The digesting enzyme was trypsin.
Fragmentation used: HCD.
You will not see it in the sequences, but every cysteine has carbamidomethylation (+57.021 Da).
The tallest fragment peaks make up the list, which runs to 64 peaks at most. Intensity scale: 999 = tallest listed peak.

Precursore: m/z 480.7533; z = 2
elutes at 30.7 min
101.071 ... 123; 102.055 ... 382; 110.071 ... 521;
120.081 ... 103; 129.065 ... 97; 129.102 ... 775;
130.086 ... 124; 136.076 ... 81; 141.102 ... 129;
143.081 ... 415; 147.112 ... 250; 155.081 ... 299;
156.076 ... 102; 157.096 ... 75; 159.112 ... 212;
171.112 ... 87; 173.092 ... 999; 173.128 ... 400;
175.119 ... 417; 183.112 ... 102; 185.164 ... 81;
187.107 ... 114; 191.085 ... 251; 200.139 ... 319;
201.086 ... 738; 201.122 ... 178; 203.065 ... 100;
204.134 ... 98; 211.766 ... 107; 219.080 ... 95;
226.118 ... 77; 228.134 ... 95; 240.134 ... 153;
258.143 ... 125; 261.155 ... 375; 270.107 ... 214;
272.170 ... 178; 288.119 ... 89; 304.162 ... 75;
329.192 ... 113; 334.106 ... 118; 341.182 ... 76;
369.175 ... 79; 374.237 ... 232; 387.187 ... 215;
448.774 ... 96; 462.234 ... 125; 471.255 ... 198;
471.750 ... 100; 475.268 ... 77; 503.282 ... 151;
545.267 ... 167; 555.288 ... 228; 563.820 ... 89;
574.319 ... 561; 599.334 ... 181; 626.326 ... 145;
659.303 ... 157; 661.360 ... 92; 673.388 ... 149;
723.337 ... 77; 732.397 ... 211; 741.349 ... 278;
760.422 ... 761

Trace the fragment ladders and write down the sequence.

The precursor, m/z 480.7533 with charge state 2+, has neutral mass 959.492 Da.

y series (read from the C-terminus; start 19.018, water plus a proton):
y1 147.112: +128.094 = K
y2 261.155: +114.043 = N
y3 374.237: +113.082 = L/I
y4 503.282: +129.045 = E
y5 574.319: +71.037 = A
y6 673.388: +99.069 = V
y7 760.422: +87.034 = S
Last y ion to whole peptide (MH+): 200.08 = a gap consistent with A + E

b ladder from the N-terminus, baseline proton = 1.007:
b2 201.086: +200.079 = a gap consistent with A + E
b3 288.119: +87.033 = S
b4 387.187: +99.068 = V

These singly charged ions give only part of the sequence: [200.079 Da]SVAELNK. L = Leu or Ile.

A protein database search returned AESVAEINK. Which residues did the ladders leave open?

The gap of 200.079 is AE, calculated 200.080.
Total: 959.492 Da calculated, 959.492 Da from the precursor.

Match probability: 0.99
Marked peaks: {"y1": 147.112, "y2": 261.155, "y3": 374.237, "y4": 503.282, "y5": 574.319, "y6": 673.388, "y7": 760.422, "b2": 201.086, "b3": 288.119, "b4": 387.187, "y1-H2O": 129.102, "y1-NH3": 130.086, "b3-H2O": 270.107, "b4-H2O": 369.175, "a2": 173.092, "p-H2O(2+)": 471.750, "int(SVA-H2O)": 240.134, "int(SVA)": 258.143, "Imm-E": 102.055}